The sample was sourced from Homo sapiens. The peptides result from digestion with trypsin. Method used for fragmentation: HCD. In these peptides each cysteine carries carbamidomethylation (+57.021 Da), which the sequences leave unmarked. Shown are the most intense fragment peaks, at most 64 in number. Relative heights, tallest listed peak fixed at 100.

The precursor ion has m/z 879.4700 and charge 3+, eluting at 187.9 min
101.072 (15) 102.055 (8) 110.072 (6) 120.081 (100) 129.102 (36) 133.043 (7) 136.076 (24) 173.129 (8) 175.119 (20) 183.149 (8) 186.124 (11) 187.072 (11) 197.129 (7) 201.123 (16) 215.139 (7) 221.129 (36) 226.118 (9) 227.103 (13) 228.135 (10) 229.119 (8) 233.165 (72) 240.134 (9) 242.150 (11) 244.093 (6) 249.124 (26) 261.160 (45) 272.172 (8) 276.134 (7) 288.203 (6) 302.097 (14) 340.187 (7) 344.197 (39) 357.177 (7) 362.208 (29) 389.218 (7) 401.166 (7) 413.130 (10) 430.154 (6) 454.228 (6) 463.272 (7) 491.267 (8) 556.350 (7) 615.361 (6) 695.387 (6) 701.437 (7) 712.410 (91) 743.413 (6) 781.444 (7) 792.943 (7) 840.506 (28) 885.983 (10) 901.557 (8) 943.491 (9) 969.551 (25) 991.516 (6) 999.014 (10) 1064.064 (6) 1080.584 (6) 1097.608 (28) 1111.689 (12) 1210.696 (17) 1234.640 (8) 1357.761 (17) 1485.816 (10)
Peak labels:
m/z 175.119: y1 +R
m/z 288.203: y2 +L
m/z 615.361: y5 +AQQ
m/z 712.410: y6 +P
m/z 840.506: y7 +K
m/z 969.551: y8 +E
m/z 1097.608: y9 +Q
m/z 1210.696: y10 +L
m/z 1357.761: y11 +F
m/z 1485.816: y12 +Q
m/z 743.413: y12(2+)
m/z 792.943: y13(2+) +V
m/z 885.983: y15(2+) +GE
m/z 943.491: y16(2+) +D
m/z 1064.064: y18(2+) +LQ
m/z 261.160: b2 +FL
m/z 362.208: b3 +T
m/z 695.387: y6-17
m/z 1080.584: y9-17
m/z 999.014: y17-17(2+)
m/z 344.197: b3-18
m/z 491.267: b4-18
m/z 233.165: a2
m/z 187.072: int. GE
m/z 197.129: int. LT-18
m/z 201.123: int. EV-28
m/z 215.139: int. LT
m/z 221.129: int. TF-28
m/z 228.135: int. VQ
m/z 229.119: int. EV
m/z 242.150: int. LQ
m/z 244.093: int. QD
m/z 249.124: int. TF
m/z 276.134: int. QF
m/z 302.097: int. DGE
m/z 357.177: int. LQD
m/z 389.218: int. FLQ
m/z 401.166: int. DGEV
m/z 430.154: int. QDGE
m/z 101.072: Q immonium
m/z 102.055: E immonium
m/z 120.081: F immonium
Shortlist: {"FLTFLQDGEVQFLQEKPAQQLR via the M+1 peak": "fairly confident, 90%"}
Molecular formula: C121H187N31O35; Cleavages seen: 16 of 21; Protein: Transformation/transcription domain-associated protein (TRRAP, Q9Y4A5); Position in protein: 69-90; Organism: Homo sapiens; Neutral mass: 2635.388 Da (M+1 peak); Residues whose order the peaks leave open: F1-L2, L5-Q6, G8-E9, A18-Q20